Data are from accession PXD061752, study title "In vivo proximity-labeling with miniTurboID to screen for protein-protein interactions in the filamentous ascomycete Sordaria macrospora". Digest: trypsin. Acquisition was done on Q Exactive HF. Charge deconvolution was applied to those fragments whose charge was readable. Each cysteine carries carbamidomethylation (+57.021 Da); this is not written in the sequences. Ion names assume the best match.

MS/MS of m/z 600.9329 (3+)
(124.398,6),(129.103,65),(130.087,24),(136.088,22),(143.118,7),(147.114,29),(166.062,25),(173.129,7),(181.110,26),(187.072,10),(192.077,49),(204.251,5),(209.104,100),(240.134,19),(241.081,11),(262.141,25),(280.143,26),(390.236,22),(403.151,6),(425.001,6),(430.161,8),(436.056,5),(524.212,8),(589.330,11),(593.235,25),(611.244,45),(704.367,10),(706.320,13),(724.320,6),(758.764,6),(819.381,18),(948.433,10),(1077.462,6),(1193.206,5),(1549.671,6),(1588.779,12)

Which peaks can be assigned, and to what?
147.114 [y(1)], 262.141 [y(2)], 390.236 [y(3)], 589.330 [y(5)], 704.367 [y(6)], 819.381 [y(7)], 948.433 [y(8)], 1077.462 [y(9)], 209.104 [b(2)], 280.143 [b(3)], 524.212 [b(5)], 611.244 [b(6)], 724.320 [b(7)], 129.103 [y(1)-H2O], 130.087 [y(1)-NH3], 593.235 [b(6)-H2O], 706.320 [b(7)-H2O], 181.110 [a(2)], 187.072 [AD internal], 430.161 [DDAQ internal]

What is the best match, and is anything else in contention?
AHADESIEEDDAQKDK (confident, 99%)

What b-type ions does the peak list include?
b2, b3, b5, b6 and b7.

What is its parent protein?
3-isopropylmalate dehydratase (SMACR_01760, A0A8S8ZY95), residues 507 to 522.

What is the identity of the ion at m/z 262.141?
Identity of m/z 262.141: y(2) - the last 2 residues (DK), charge 1+.

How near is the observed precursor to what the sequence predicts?
The calculated value is m/z 600.9343, and the resulting error is -2.3 ppm.